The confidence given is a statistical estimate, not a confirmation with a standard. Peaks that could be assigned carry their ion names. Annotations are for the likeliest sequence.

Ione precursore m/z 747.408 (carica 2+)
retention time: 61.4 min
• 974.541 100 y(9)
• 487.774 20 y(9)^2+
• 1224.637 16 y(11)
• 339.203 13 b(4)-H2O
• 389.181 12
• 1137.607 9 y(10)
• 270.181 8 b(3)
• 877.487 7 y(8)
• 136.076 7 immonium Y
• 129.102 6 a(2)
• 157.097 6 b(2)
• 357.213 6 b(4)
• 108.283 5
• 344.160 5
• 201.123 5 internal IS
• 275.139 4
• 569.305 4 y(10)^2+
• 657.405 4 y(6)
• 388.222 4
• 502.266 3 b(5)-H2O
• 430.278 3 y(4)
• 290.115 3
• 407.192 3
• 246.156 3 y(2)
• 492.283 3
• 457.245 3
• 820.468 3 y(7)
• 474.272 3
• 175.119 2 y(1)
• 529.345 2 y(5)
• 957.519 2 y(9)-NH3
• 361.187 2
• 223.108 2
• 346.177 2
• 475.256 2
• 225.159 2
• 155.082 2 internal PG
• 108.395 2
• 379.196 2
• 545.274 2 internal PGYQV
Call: GVISYPGYQVAIAR [99%]
Modified residues: none | Elemental formula: C69H108N18O19 | Monoisotopic mass: 1492.8038 Da | Matched intensity: 80% | Bonds covered: 11 of 13

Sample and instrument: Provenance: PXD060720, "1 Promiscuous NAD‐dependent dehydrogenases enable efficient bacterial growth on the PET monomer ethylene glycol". Species sampled: Paracoccus denitrificans SD1. Sample conditions: material: cells. Enzymatic digestion was performed using trypsin. Instrument: Orbitrap Exploris 480; fragmentation: HCD.